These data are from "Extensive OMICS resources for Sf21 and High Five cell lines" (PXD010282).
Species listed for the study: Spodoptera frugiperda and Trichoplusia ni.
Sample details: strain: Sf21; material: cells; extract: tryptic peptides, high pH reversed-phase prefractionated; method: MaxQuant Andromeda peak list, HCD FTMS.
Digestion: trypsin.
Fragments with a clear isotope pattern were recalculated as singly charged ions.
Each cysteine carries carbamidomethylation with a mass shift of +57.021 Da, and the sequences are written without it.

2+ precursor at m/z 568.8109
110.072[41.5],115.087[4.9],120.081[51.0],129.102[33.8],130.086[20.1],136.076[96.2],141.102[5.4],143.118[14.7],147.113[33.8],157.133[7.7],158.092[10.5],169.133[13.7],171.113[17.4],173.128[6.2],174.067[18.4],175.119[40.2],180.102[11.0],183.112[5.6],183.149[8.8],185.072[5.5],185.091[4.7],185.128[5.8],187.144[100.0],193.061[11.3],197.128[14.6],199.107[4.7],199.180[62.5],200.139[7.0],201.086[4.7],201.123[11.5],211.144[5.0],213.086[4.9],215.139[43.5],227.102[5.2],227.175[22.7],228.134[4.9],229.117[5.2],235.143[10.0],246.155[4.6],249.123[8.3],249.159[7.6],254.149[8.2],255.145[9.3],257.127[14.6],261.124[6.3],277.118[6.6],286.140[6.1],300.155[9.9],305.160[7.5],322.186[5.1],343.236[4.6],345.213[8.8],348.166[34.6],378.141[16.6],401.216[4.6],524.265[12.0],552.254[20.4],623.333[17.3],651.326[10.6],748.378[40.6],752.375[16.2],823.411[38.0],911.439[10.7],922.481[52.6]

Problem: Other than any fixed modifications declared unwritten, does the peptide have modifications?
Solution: Modifications to report: none.

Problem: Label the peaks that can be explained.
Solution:
  175.119 y1
  322.186 y2
  524.265 y4
  623.333 y5
  752.375 y6
  823.411 y7
  922.481 y8
  215.139 b2
  158.092 y1-NH3
  305.160 y2-NH3
  197.128 b2-H2O
  187.144 a2
  300.155 int VAE
  120.081 immonium F

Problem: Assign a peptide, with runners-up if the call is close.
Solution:
#1 TIVAEVAMFR (0.99)

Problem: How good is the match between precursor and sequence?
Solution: The calculated m/z is 568.8103, so the error is +1.1 ppm.

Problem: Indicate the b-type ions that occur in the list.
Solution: b2.

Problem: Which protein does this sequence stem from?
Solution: U5 small nuclear ribonucleoprotein 200 kDa helicase (LOC118278145, A0A9R0E0K4, Spodoptera frugiperda), residues 1363 to 1372; it is shared, with other genes numbering 2.

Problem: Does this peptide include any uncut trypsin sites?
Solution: Count: 0.